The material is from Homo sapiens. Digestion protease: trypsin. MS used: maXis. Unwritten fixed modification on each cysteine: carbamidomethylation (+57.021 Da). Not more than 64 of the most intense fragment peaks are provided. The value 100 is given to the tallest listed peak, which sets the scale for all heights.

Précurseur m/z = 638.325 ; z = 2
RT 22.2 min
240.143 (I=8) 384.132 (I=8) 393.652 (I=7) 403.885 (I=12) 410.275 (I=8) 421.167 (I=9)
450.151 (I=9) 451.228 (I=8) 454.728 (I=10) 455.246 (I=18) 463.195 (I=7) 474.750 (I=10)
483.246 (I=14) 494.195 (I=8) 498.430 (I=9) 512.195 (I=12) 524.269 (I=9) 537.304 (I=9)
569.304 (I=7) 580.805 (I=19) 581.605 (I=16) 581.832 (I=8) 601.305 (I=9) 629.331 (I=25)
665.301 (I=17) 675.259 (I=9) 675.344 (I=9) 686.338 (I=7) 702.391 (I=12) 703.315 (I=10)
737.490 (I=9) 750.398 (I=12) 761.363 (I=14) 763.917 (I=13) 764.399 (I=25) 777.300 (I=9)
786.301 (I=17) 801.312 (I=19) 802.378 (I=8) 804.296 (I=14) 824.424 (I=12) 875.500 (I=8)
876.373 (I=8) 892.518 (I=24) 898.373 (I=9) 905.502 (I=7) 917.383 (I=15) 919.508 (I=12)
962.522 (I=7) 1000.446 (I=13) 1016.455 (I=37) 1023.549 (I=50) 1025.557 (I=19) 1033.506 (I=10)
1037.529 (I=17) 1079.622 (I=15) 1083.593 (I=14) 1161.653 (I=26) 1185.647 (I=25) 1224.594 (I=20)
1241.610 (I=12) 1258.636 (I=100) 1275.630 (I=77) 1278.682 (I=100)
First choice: N[+0.9840]HMQYEIVIK
Probability correct: 99%
Mods: deamidation on N1; Chemical formula: C57H90N14O17S; Organism: Homo sapiens; Neutral mass: 1274.635 Da
Identified fragments: 1023.549 = y8, 1016.455 = b8, 629.331 = prec-H2O^2, 892.518 = y7, 580.805 = y9^2, 786.301 = b6-H2O, 917.383 = b7, 804.296 = b6, 512.195 = b4, 675.259 = b5, 384.132 = b3, 875.500 = y7-NH3, 393.652 = b6-H2O^2